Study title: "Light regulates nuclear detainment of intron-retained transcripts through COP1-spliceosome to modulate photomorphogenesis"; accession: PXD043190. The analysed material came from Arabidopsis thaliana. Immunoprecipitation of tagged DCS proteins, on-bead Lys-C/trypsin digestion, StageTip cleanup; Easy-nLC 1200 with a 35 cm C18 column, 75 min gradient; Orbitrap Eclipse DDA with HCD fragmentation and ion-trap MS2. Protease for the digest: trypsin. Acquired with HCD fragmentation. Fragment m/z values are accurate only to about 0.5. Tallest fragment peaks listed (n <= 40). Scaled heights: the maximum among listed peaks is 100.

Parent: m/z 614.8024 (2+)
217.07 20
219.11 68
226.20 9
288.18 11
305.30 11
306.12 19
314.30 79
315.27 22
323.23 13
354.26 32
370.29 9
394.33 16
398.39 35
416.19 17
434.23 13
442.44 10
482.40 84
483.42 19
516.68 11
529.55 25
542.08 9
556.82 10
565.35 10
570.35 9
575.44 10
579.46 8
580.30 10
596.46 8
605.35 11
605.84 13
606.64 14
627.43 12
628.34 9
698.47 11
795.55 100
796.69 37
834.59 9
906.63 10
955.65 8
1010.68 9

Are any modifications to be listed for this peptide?
Yes, it bears oxidation on M1.

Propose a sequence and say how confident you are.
{"M[+15.9949]ASQPAGGAKPPT": "99%"}

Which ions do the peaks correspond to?
y2	217.07
b2	219.11
b3-H2O	288.18
b3	306.12
y3	314.30
y9++	398.39
b4-H2O	416.19
b4	434.23
y4	442.44
y6	570.35
prec-H2O++	605.84
y7	627.43
y8	698.47
y9	795.55
y9 isotope	796.69
y11	1010.68

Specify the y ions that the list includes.
y2, y3, y4, y6, y7, y8, y9 and y11.

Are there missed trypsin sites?
It has none.

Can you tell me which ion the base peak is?
m/z 795.55 is due to y9, that is, the last 9 residues (PAGGAKPPT), charge 1+.